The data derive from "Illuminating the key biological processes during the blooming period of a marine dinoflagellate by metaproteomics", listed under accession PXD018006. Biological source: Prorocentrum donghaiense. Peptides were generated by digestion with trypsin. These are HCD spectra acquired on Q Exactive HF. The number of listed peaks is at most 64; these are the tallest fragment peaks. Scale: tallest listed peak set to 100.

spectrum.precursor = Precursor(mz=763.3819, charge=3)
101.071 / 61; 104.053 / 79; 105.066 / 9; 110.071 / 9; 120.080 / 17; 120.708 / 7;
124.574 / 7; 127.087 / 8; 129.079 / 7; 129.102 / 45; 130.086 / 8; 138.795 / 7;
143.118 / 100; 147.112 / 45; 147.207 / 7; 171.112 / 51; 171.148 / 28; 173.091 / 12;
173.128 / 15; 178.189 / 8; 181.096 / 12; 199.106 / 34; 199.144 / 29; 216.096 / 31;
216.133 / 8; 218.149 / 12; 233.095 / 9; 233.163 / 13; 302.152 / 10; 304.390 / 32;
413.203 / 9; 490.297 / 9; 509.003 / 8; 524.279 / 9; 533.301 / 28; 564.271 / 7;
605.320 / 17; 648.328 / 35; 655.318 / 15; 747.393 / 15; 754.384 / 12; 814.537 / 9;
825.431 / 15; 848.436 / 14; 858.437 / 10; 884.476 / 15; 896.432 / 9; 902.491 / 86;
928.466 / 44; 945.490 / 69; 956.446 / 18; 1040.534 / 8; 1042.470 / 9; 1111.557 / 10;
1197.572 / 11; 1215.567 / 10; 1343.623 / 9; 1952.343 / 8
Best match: GLMTTIHAMTASQPTVDGASK[Carbamyl]K (fairly high)
Mods: carbamylation on K21 | Chemical formula: C95H162N28O33S2 | Precursor error: -2.7 ppm | Explained intensity: 64% | Cleavages seen: 12 of 21 | Stretches of unproven order: G1-L2, T4-H7, T10-S12, G18-K21
Labelled peaks: y1 at 147.11 | y5 at 533.30 | y6 at 648.33 | y7 at 747.39 | y8 at 848.44 | y9 at 945.49 | b2 at 171.11 | b3 at 302.15 | b7 at 754.38 | b8 at 825.43 | b9 at 956.45 | b12 at 1215.57 | b13 at 1343.62 | y1-H2O at 129.10 | y1-NH3 at 130.09 | y9-NH3 at 928.47 | b12-H2O at 1197.57 | a2 at 143.12 | int. TA at 173.09 | int. PT-H2O at 181.10 | int. PT at 199.11 | int. SQ at 216.10 | int. MT at 233.10 | int. PTVD at 413.20 | imm Q at 101.07 | imm M at 104.05 | imm H at 110.07